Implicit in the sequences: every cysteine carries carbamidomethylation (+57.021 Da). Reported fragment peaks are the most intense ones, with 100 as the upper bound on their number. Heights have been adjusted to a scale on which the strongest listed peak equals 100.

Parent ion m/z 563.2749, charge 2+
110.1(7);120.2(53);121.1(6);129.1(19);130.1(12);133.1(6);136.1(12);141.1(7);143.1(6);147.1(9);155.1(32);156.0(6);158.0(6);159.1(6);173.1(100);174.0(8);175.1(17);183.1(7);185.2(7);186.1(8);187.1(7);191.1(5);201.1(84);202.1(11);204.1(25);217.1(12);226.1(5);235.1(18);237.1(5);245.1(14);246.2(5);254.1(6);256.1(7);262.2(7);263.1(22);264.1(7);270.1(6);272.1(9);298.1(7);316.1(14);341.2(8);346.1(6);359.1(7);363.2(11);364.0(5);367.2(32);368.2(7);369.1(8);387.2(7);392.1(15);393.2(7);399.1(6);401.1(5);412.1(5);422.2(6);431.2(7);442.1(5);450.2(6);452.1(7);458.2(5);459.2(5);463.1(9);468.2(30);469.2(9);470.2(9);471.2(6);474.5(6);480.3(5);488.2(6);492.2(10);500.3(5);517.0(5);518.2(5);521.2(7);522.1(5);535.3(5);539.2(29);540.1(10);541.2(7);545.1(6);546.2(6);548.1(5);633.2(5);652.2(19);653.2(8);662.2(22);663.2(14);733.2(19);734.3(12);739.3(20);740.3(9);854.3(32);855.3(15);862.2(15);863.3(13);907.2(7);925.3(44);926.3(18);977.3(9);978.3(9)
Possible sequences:
1) AEAN[Deamidated]SLATYGK (confidence 99%)
Mass error: +0.2 ppm
Matched intensity: 48%
Precursor neutral mass: 1124.535 Da
Residues whose order the peaks leave open: A1-E2
Fragment annotation: 129.1 = y1-18, 136.1 = Y immonium, 147.1 = y1, 173.1 = a2, 183.1 = b2-18, 186.1 = y2-18, 201.1 = b2, 204.1 = y2, 254.1 = b3-18, 272.1 = b3, 359.1 = a4, 367.2 = y3, 368.2 = y3 M+1, 369.1 = b4-18, 387.2 = b4, 450.2 = y4-18, 463.1 = y9^2, 468.2 = y4, 469.2 = y4 M+1, 521.2 = y5-18, 539.2 = y5, 540.1 = y5 M+1, 652.2 = y6, 653.2 = y6 M+1, 739.3 = y7, 740.3 = y7 M+1, 854.3 = y8, 855.3 = y8 M+1, 925.3 = y9, 926.3 = y9 M+1

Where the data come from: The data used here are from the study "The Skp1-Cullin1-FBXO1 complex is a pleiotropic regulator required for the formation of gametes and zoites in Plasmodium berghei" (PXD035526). The biological source of the sample is Plasmodium berghei anka. Experimental condition: strain: ANKA; extract: anti-HA co-immunoprecipitation. Low-resolution MS/MS; allow 0.5 m/z on fragment masses.